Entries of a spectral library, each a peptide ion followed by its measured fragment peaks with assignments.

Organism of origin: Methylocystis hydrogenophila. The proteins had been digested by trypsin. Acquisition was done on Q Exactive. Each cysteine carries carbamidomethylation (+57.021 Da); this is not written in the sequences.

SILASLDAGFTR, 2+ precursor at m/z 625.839
102.055 30
110.072 96
120.081 308 Imm-F
129.102 53
130.066 28
136.075 103
143.118 24
147.113 30
157.133 310 internal LA-CO
159.079 22
159.092 81
171.113 20
173.129 999 a2
175.119 220 y1
183.149 225
185.128 454 internal LA
185.165 50
199.181 23
201.105 28
201.123 747 b2
211.144 163
217.136 24
219.149 69
240.135 22
244.165 22
254.150 75 internal LAS-H2O
269.186 24
272.160 78 internal LAS
282.181 90
290.146 20
298.211 70 internal ILA
314.207 300 b3
367.272 20
385.243 74 b4
395.266 22
423.234 24 y3
437.210 29
444.220 544
477.257 271
480.258 101 y4
510.292 85
516.778 22 y10-H2O++
533.796 24
551.295 347 y5
553.813 24
559.247 58
584.286 55
655.359 23
666.320 304 y6
672.333 77
683.349 61
709.367 27
743.365 219
779.405 215 y7
817.436 21
856.451 83
866.436 642 y8
874.464 21
919.464 30 y9-H2O
937.473 636 y9
953.507 325
1032.544 24 y10-H2O
1050.558 475 y10
1080.554 27
Posterior probability: 0.99

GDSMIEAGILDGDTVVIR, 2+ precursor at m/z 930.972
129.102 62
136.076 34
173.056 42 b2
175.119 127 y1
185.165 32
215.139 35 internal IE-CO
219.080 61 internal SM
237.180 36
243.135 34 internal IE
260.088 190 b3
286.139 36 internal LDG
288.203 54 y2
297.119 103
315.131 141
332.164 45 internal SMI
373.120 148 b4-H2O
373.216 41
387.273 108 y3
391.128 144 b4
441.181 37
461.204 40 internal SMIE
476.218 51 a5
484.338 34
486.200 35 b5-H2O
504.213 64 b5
520.171 58
587.385 181 y5
591.205 40
633.257 49 b6
704.285 48 b7
743.307 63 b8-H2O
759.435 369 y7
761.314 138 b8
874.463 570 y8
916.473 39
987.547 999 y9
994.509 41
1100.630 207 y10
1157.655 691 y11
1228.695 475 y12
1339.705 43 y13-H2O
1357.735 495 y13
1470.810 109 y14
Posterior probability: 0.99

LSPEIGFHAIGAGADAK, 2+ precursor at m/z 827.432
120.081 51 Imm-F
129.102 131 y1-H2O
130.086 51 y1-NH3
136.076 57
147.113 105 y1
171.112 32 internal IG
173.129 70 a2
175.119 42
185.165 42
187.072 54 internal AD
199.108 60 internal PE-CO
201.123 74 b2
213.160 52
218.150 272 y2
227.103 282 internal PE
228.134 36
244.091 28 internal GAD
312.191 33
314.135 84 internal SPE
333.177 45 y3
340.186 113 internal PEI
416.141 31
427.219 101 b4
461.238 59 y5
540.300 37 b5
566.293 58
589.294 173 y7
614.328 234 y13++
618.806 67
654.329 32
678.845 29 y14++
681.334 60 internal PEIGFH
690.341 47
699.348 182
702.380 143 y8
718.374 55 y15-H2O++
727.375 999 y15++
734.866 46
752.371 64
770.891 165 y16++
773.412 180 y9
794.914 56
818.417 49 prec-H2O++
818.923 64 prec-NH3++
858.432 189
865.454 49
881.451 45 b8
897.415 40
910.477 198 y10
952.483 35 b9
1057.539 77 y11
1065.568 47 b10
1085.569 27
1114.565 318 y12
1137.591 56
1146.633 34
1199.592 41
1213.615 56
1227.649 76 y13
1236.610 82
1356.682 44 y14
1397.689 42
1436.725 82 b15
1453.736 82 y15
Posterior probability: 0.99

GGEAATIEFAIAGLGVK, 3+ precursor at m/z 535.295
115.050 143 b2
120.081 999 Imm-F
129.102 155 y1-H2O
130.050 40
130.065 47
130.086 57 y1-NH3
143.118 34
147.113 174 y1
157.134 159 internal AI-CO
159.092 34
167.055 56
175.120 42
183.150 93
185.128 60 internal AI
187.144 344 internal TI-CO
191.118 36
199.181 97
201.087 61 internal EA
201.123 97
211.144 37
215.139 132 internal TI
226.118 45
239.096 46
242.150 50 internal IAG
243.134 39 internal IE
244.093 186 b3
268.165 34
281.052 34
299.062 422
299.172 59 internal AGLG
303.202 181 y3
315.132 34 b4
329.219 39 y7++
339.203 52
370.244 97
398.239 53
412.184 35
415.038 170
415.221 33 internal ATIE
416.286 45 y4
423.225 33
427.758 169
469.203 44 b6-H2O
473.309 481 y5
487.214 41 b6
503.109 47
544.268 51
544.346 856 y6
570.281 42
582.287 101 b7-H2O
657.431 449 y7
711.332 54 b8-H2O
728.467 340 y8
729.343 42 b8
770.353 36
854.509 100
855.499 105
858.398 47 b9-H2O
875.537 284 y9
876.396 37
929.430 44 b10-H2O
969.461 39
1004.577 160 y10
1005.593 43
Posterior probability: 0.99